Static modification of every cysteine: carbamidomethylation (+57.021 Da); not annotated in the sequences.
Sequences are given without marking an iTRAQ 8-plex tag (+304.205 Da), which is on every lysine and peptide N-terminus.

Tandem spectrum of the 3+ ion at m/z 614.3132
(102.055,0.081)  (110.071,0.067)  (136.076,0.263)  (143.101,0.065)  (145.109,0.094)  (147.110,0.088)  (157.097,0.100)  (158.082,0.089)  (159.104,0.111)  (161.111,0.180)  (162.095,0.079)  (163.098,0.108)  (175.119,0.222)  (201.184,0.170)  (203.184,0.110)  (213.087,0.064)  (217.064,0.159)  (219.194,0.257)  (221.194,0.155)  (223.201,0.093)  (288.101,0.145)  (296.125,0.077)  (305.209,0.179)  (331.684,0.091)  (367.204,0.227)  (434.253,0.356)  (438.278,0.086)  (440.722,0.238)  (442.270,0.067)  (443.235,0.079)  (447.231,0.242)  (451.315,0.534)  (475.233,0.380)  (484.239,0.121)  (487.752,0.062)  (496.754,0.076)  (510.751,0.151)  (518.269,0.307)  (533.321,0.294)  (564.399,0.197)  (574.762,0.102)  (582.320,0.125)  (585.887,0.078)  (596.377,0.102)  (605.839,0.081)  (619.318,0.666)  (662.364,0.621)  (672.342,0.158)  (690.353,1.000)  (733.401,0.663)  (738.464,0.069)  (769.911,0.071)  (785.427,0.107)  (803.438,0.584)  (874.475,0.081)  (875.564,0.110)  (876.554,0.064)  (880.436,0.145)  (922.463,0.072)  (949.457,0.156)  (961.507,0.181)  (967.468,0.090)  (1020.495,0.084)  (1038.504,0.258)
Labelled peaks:
  175.119 y1 +R
  447.231 y4 +SAN
  518.269 y5 +A
  619.318 y6 +T
  690.353 y7 +A
  803.438 y8 +I
  874.475 y9 +A
  961.507 y10 +S
  434.253 b1 +E
  533.321 b2 +V
  662.364 b3 +E
  733.401 b4 +A
  880.436 b5 +M[Oxidation]
  967.468 b6 +S
  1038.504 b7 +A
  672.342 y7-H2O
  785.427 y8-H2O
  949.457 b6-H2O
  1020.495 b7-H2O
  102.055 E immonium
Proposed sequence: EVEAM[Oxidation]SAIATASANR
Est. probability: 0.99
Modified residues: oxidation on M5
Elemental formula: C68[13C]7H129N22[15N]O28S
Calculated mass: 1839.9303 Da
Share of listed intensity explained: 52%
Cleavages seen: 12 of 14
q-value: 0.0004
Protein: PCI domain-containing protein (PTTT1_LOCUS39520, A0A8J9TBQ1)
Location: 18-32
Species: Phaeodactylum tricornutum
Precursor neutral mass: 1839.918 Da
Order not fixed by the main ion series: S12-N14

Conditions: Sample: Phaeodactylum tricornutum. Sample details: material: cells. Proteins were subjected to digestion with trypsin. Which instrument? LTQ Orbitrap Velos.